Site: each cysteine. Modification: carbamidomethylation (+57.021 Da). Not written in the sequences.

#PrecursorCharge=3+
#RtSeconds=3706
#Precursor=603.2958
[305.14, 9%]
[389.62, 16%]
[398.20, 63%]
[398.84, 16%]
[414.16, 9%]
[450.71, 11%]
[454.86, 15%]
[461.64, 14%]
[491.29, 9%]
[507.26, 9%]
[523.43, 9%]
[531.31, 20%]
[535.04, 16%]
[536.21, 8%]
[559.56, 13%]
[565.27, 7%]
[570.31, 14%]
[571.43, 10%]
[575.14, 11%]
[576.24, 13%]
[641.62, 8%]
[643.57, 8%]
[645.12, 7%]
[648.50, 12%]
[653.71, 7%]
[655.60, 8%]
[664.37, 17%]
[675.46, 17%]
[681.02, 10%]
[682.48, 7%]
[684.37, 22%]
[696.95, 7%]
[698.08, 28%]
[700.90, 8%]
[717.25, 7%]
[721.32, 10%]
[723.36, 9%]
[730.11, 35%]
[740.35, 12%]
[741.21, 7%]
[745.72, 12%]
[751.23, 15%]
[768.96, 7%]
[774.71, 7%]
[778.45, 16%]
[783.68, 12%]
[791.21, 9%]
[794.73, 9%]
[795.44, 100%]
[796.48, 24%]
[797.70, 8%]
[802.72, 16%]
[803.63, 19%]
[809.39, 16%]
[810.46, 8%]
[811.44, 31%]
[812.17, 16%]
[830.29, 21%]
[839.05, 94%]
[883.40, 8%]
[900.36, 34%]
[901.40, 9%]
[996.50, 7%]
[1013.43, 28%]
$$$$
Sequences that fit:
1) DAYYNLCLPQRPNAL: 99%
Formula: C80H122N22O24S
Monoisotopic mass: 1806.8723 Da
Explained intensity: 56%
Bonds covered: 10 of 14
Observed mass: 1806.866 Da
Order taken from the database: D1-A2, N5-L6, P9-Q10, P12-N13
Peak assignments: 414.16 [y4] | 570.31 [y5] | 795.44 [y7] | 398.20 [y7^2+] | 454.86 [y8^2+] | 535.04 [y9^2+] | 648.50 [y11^2+] | 730.11 [y12^2+] | 811.44 [y13^2+] | 740.35 [b6] | 900.36 [b7] | 450.71 [b7^2+] | 1013.43 [b8] | 507.26 [b8^2+] | 698.08 [b11^2+] | 803.63 [b13^2+] | 839.05 [b14^2+] | 723.36 [b6-NH3] | 883.40 [b7-NH3] | 996.50 [b8-NH3] | 741.21 [b6 isotope] | 796.48 [y7 isotope] | 901.40 [b7 isotope]

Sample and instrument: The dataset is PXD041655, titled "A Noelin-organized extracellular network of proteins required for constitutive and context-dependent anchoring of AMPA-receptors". The study's record names Mus musculus and Rattus norvegicus. Sample conditions: method: Orbitrap Elite, nanoLC-MS/MS, CID top-10, positive; genotype: wild type; treatment: affinity purification with anti-GluA1-4 antibody mix. Protein cleavage by trypsin. Frag. method: CID. Fragment masses are of low resolution, good to about 0.5 m/z.